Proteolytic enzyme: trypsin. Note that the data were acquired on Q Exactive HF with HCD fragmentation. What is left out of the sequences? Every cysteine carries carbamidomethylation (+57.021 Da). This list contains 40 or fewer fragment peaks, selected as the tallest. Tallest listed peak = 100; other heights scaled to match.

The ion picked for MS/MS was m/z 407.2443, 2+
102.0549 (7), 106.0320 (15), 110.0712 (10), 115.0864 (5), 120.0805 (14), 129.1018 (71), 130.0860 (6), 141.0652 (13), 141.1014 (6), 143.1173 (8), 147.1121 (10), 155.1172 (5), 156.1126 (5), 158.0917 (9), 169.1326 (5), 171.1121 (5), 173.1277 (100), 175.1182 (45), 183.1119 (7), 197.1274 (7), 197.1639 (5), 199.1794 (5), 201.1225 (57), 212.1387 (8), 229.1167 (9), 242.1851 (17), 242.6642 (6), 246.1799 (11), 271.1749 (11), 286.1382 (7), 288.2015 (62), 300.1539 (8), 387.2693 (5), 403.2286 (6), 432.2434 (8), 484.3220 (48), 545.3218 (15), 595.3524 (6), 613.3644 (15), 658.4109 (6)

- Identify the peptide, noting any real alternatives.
  SLEPVIR, probability 95%

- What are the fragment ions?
  Imm-E at 102.0549; y1-NH3 at 158.0917; internal PV-CO at 169.1326; a2 at 173.1277; y1 at 175.1182; b2-H2O at 183.1119; internal PV at 197.1274; b2 at 201.1225; y4++ at 242.6642; y2-NH3 at 271.1749; y2 at 288.2015; y3 at 387.2693; y4 at 484.3220; y5-H2O at 595.3524; y5 at 613.3644

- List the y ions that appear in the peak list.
  y1, y2, y3, y4 and y5.

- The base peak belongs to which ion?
  Assignment for m/z 173.1277: a2, i.e. the first 2 residues (SL), charge 1+, minus CO.

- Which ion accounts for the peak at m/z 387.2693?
  m/z 387.2693 = y3; the last 3 residues (VIR), charge 1+.

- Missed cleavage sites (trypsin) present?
  Zero missed sites.